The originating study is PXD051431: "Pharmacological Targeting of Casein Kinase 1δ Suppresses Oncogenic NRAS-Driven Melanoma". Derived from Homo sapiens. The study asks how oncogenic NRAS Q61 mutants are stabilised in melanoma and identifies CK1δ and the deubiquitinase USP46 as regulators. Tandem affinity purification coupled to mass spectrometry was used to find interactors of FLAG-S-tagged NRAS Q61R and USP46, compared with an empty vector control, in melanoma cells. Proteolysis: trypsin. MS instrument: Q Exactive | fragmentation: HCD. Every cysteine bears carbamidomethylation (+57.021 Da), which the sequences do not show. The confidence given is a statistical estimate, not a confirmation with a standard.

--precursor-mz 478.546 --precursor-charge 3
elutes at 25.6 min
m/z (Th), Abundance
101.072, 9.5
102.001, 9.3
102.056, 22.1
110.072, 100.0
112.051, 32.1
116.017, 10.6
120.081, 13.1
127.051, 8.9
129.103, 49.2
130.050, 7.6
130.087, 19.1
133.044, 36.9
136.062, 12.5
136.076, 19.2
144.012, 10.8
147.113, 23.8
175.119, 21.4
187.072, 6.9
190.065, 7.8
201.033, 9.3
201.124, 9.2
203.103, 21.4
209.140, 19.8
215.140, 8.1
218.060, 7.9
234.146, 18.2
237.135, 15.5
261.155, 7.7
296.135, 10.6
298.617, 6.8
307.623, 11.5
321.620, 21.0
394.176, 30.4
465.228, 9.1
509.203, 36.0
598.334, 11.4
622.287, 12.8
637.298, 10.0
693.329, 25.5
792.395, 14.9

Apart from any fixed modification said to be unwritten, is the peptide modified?
Yes, as follows: deamidation on N10.

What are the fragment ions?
[(147.113, "y1 +K"), (234.146, "y2 +S"), (394.176, "y3 +C"), (509.203, "y4 +N[Deamidated]"), (622.287, "y5 +I"), (693.329, "y6 +A"), (792.395, "y7 +V"), (465.228, "y8 2+ +H"), (637.298, "y12 2+"), (218.060, "b2 +CG"), (321.620, "b6 2+"), (129.103, "y1-H2O"), (130.087, "y1-NH3"), (133.044, "a1"), (190.065, "a2"), (187.072, "int. GE"), (209.140, "int. HV-CO"), (237.135, "int. HV"), (296.135, "int. TGH"), (102.056, "E immonium"), (110.072, "H immonium")]

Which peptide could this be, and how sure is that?
CGETGHVAIN[Deamidated]CSK (99%)

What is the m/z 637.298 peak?
m/z 637.298 represents y12 2+, namely the last 12 residues (GETGHVAINCSK), charge 2+.